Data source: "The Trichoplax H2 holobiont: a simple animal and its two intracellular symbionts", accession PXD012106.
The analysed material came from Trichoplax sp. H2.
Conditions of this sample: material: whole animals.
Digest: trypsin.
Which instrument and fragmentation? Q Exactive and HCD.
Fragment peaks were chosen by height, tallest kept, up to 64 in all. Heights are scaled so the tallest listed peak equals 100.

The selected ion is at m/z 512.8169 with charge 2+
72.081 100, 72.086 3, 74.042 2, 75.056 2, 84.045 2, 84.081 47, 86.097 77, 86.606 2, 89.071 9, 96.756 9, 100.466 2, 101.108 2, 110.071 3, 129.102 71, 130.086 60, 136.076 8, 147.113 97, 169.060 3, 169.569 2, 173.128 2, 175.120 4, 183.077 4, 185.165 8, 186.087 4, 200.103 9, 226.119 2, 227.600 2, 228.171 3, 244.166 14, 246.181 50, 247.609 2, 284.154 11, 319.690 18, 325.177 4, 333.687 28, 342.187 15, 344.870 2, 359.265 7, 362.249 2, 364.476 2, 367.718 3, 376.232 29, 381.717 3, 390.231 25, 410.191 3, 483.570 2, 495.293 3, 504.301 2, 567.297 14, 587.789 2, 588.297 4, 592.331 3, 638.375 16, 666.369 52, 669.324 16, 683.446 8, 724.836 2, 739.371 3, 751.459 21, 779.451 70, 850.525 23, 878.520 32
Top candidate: GQRPQVLVK
Estimated probability: 99%
Modified residues: none | Elemental formula: C45H81N15O12 | Mass error: +0.3 ppm | Stretches of unproven order: G1-Q2, P4-Q5
Peak assignments:
- 72.081: Imm-V
- 84.045: Imm-Q-NH3
- 84.081: Imm-K-NH3
- 86.097: Imm-L/I
- 101.108: Imm-K
- 129.102: y1-H2O+
- 130.086: y1-NH3+
- 147.113: y1+
- 169.060: b2-NH3+
- 186.087: b2+
- 226.119: internal-PQ
- 228.171: y2-H2O+
- 246.181: y2+
- 284.154: b5++
- 325.177: b6-NH3++
- 333.687: b6++
- 342.187: b3+
- 359.265: y3+
- 381.717: b7-NH3++
- 390.231: b7++
- 504.301: p-NH3++
- 567.297: b5+
- 638.375: a6+
- 666.369: b6+
- 683.446: y6+
- 751.459: a7+
- 779.451: b7+
- 850.525: a8+
- 878.520: b8+